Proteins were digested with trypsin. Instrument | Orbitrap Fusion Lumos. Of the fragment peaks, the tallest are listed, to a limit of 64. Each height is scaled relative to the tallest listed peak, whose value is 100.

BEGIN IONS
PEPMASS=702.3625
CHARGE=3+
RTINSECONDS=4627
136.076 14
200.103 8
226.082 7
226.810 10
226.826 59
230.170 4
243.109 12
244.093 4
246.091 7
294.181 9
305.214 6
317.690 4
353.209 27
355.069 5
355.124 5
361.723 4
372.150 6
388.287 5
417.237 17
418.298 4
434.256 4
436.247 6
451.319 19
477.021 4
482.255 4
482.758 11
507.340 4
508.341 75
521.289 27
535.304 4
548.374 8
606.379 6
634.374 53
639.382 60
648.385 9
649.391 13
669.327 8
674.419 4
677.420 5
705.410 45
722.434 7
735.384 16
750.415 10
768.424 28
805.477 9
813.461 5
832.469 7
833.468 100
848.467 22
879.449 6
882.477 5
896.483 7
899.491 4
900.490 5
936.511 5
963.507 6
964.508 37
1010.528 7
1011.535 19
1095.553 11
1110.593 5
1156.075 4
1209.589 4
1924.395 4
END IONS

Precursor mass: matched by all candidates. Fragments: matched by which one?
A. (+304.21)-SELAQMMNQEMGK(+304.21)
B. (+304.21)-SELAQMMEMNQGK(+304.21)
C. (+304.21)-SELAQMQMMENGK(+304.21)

It is A, (+304.21)-SELAQMMNQEMGK(+304.21). The matched b and y ions number 13 for A, 9 for B and 8 for C.

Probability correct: 99%
What each peak is: {"y1": 451.319, "y2": 508.341, "y3": 639.382, "y4": 768.424, "y5": 896.483, "y6": 1010.528, "b2": 521.289, "b3": 634.374, "b4": 705.410, "b5": 833.468, "b6": 964.508, "b7": 1095.553, "b8": 1209.589, "y4-18": 750.415, "y5-17": 879.449, "a3": 606.379, "a4": 677.420, "a5": 805.477, "a6": 936.511, "internal AQ": 200.103, "internal NQ": 243.109, "internal MN": 246.091, "internal NQE": 372.150, "intact tag": 305.214}